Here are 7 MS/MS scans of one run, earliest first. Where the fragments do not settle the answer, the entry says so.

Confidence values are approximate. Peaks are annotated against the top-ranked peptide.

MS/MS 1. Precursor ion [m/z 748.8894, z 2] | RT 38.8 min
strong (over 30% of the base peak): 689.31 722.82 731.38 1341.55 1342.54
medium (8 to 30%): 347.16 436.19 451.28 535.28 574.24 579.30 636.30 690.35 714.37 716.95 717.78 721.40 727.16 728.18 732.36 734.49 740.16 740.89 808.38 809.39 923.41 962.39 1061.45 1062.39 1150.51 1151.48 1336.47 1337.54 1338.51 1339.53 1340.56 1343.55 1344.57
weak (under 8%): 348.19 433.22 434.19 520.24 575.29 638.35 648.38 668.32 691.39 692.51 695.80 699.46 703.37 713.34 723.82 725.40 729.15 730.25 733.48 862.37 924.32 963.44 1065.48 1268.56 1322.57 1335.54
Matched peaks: y(3) (347.16), y(5) (574.24), y(6) (689.31), y(9) (962.39), y(10) (1061.45), b(1) (436.19), b(2) (535.28), b(3) (636.30), b(5) (808.38), b(6) (923.41), b(8) (1150.51), b(10) (1322.57), prec-H2O++ (740.16), y(6) isotope (690.35), b(5) isotope (809.39), b(6) isotope (924.32), y(9) isotope (963.44)
Possible sequences:
- (tmtpro)-MVTGDN(deam)INTAR, 65%
- (tmtpro)-MVTGDNIN(deam)TAR, 20%
The doubt is over which residue is modified.

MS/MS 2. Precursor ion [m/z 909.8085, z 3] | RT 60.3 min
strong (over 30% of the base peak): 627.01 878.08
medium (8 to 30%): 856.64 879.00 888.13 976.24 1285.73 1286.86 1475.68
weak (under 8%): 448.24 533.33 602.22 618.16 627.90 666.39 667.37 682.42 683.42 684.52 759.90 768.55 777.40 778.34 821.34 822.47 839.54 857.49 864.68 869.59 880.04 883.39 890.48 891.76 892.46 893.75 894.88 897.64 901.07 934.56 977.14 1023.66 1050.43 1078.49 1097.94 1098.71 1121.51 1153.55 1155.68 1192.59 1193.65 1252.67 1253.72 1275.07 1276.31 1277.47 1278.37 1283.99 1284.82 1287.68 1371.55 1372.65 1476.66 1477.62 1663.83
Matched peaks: y(6) (682.42), y(12) (1252.67), y(12)++ (627.01), y(13)++ (684.52), y(15)++ (768.55), y(17)++ (839.54), y(19)++ (976.24), y(22)++ (1155.68), b(2) (533.33), b(4) (777.40), b(5) (890.48), b(6) (1050.43), b(7) (1121.51), b(8) (1192.59), b(11) (1475.68), b(17)++ (1023.66), y(6) isotope (683.42), b(4) isotope (778.34), b(8) isotope (1193.65), y(12) isotope (1253.72), b(11) isotope (1476.66)
Possible sequences:
- (tmtpro)-LDEDLC(cam)AAPAN(deam)GGNVSRPPVTLR, 98%

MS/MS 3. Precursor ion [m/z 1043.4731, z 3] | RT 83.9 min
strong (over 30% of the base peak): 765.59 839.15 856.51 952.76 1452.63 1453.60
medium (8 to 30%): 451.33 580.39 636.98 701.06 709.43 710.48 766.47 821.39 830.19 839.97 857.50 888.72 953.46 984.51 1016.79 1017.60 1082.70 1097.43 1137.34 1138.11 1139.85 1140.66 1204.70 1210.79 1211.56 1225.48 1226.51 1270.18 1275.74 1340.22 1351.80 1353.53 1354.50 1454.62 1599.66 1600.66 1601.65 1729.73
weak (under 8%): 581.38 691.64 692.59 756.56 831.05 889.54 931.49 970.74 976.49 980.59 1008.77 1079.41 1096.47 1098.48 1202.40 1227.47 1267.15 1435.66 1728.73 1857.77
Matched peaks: y(1) (451.33), y(2) (580.39), y(3) (709.43), y(4) (856.51), y(5) (984.51), y(7)++ (636.98), y(8)++ (701.06), y(9)++ (765.59), y(10)++ (839.15), y(11)++ (888.72), y(12)++ (952.76), y(14)++ (1082.70), y(15)++ (1139.85), b(9) (1096.47), b(10) (1225.48), b(11) (1353.53), b(12) (1452.63), b(13) (1599.66), b(14) (1728.73), b(18)++ (1137.34), b(19)++ (1210.79), b(9)-NH3 (1079.41), b(12)-NH3 (1435.66), y(2) isotope (581.38), y(3) isotope (710.48), y(4) isotope (857.50), b(11) isotope (1354.50)
Possible sequences:
- TTPQYMENMEQVFEQC(cam)QQFEEK(tmtpro), 99%

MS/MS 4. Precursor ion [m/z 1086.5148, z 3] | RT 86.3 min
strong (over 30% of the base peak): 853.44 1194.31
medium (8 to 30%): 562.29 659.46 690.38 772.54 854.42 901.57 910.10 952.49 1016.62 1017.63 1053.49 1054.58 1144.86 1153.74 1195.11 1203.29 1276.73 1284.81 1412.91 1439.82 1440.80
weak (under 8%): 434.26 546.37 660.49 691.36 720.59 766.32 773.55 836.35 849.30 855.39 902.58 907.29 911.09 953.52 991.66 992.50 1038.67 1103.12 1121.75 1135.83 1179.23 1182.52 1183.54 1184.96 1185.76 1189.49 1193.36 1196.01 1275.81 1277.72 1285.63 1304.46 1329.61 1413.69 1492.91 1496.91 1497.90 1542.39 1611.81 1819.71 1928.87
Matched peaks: y(3) (434.26), y(4) (562.29), y(5) (690.38), y(6) (853.44), y(7) (952.49), y(8) (1053.49), y(9) (1182.52), y(10) (1329.61), y(12)++ (766.32), y(15)++ (910.10), y(16)++ (991.66), y(18)++ (1121.75), y(19)++ (1179.23), b(2) (546.37), b(3) (659.46), b(4) (772.54), b(5) (901.57), b(6) (1016.62), b(8) (1276.73), b(9) (1439.82), b(10) (1496.91), b(11) (1611.81), b(14) (1928.87), b(15)++ (1038.67), b(16)++ (1103.12), b(17)++ (1153.74), b(18)++ (1203.29), b(19)++ (1284.81), b(21)++ (1412.91), b(22)++ (1492.91), b(23)++ (1542.39), y(6)-NH3 (836.35), b(18)-H2O++ (1194.31), b(19)-H2O++ (1275.81), b(3) isotope (660.49), y(5) isotope (691.36), b(4) isotope (773.55), y(6) isotope (854.42), b(5) isotope (902.58), y(7) isotope (953.52), b(6) isotope (1017.63), y(8) isotope (1054.58), y(9) isotope (1183.54), b(8) isotope (1277.72), b(9) isotope (1440.80), b(10) isotope (1497.90)
Possible sequences:
- (tmtpro)-QLIIEDPYYGN(deam)DSDFETVYQQC(cam)VR, 90%

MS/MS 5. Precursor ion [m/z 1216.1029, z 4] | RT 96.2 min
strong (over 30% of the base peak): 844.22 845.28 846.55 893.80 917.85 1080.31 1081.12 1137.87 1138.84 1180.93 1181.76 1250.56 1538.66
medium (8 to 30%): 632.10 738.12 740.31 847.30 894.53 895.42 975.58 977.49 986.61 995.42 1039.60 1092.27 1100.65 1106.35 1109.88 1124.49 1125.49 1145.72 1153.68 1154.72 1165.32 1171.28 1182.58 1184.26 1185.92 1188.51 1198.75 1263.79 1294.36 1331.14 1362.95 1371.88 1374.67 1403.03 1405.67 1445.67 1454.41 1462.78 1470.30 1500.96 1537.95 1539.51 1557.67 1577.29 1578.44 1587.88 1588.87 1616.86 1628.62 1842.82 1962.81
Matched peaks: y(8) (1263.79), y(14)++ (975.58), y(18)++ (1181.76), y(21)++ (1331.14), y(23)++ (1445.67), y(26)++ (1616.86), b(6) (995.42), b(7) (1124.49), b(11) (1628.62), b(13) (1842.82), b(14)++ (986.61), b(19)++ (1250.56), b(24)++ (1537.95), b(6)-H2O (977.49), b(7) isotope (1125.49)
Possible sequences:
- (tmtpro)-EMDSDIETM(ox)QQTIEDLEVASDPLYVPDPDPTK(tmtpro)FPVN(deam)R with an M+1 precursor, 85%
- (tmtpro)-EMDSDIETM(ox)QQTIEDLEVASDPLYVPDPDPTK(tmtpro)FPVNR with an M+2 precursor, 5%
Deamidation and a 13C precursor both add about 1 Da.

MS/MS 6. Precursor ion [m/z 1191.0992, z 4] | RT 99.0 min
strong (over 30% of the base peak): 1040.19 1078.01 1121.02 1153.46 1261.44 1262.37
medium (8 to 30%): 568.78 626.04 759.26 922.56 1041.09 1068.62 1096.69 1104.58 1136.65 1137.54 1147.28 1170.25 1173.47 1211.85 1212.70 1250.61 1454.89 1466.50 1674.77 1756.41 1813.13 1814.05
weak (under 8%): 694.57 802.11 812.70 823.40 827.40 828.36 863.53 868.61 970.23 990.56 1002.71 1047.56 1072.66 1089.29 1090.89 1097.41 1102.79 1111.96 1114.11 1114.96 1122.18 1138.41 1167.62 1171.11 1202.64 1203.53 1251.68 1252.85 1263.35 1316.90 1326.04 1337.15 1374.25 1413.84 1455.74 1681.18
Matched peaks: y(3) (694.57), y(4) (823.40), y(7) (1136.65), y(7)++ (568.78), y(8) (1250.61), y(8)++ (626.04), y(9) (1413.84), y(17)++ (1170.25), b(5) (1167.62), b(10)++ (868.61), b(13)++ (1040.19), b(14)++ (1096.69), b(15)++ (1147.28), b(16)++ (1211.85), b(17)++ (1261.44), b(19)++ (1374.25), b(24)++ (1674.77), b(26)++ (1813.13), b(16)-H2O++ (1202.64), y(7) isotope (1137.54), y(8) isotope (1251.68)
Possible sequences:
- (tmtpro)-EEK(tmtpro)DGELNVLDDILTEVPEQDDELYNPESEQDK(tmtpro) with an M+1 precursor, 85%

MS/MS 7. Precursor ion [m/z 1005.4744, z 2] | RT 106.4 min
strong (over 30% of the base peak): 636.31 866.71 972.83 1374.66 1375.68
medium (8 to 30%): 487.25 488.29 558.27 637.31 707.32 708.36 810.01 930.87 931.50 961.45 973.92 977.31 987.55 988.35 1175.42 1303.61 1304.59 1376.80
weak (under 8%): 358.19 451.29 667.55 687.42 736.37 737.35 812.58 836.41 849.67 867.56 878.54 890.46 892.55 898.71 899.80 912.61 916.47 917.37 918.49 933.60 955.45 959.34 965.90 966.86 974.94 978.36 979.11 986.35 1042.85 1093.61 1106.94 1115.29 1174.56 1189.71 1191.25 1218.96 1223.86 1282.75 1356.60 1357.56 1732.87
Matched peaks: y(5) (636.31), y(6) (707.32), y(7) (836.41), b(5) (912.61), b(7) (1174.56), b(8) (1303.61), b(9) (1374.66), y(5) isotope (637.31), y(6) isotope (708.36), b(8) isotope (1304.59), b(9) isotope (1375.68)
Possible sequences:
- (tmtpro)-SVYEEDFEAPFLEM, 85%

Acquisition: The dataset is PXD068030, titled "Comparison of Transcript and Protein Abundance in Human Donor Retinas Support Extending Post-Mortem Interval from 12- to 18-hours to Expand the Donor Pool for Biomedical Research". The sample was taken from Homo sapiens. The sample: material: retina (macular punch inferior to fovea); mixed in multiplex: post-mortem interval 12 h and 18 h, 7 donors; fraction: high pH fraction 20% acetonitrile. Proteins were proteolysed with trypsin. The spectra come from Orbitrap Eclipse, and fragmentation was by CID. Expect fragment mass errors of up to 0.5 m/z.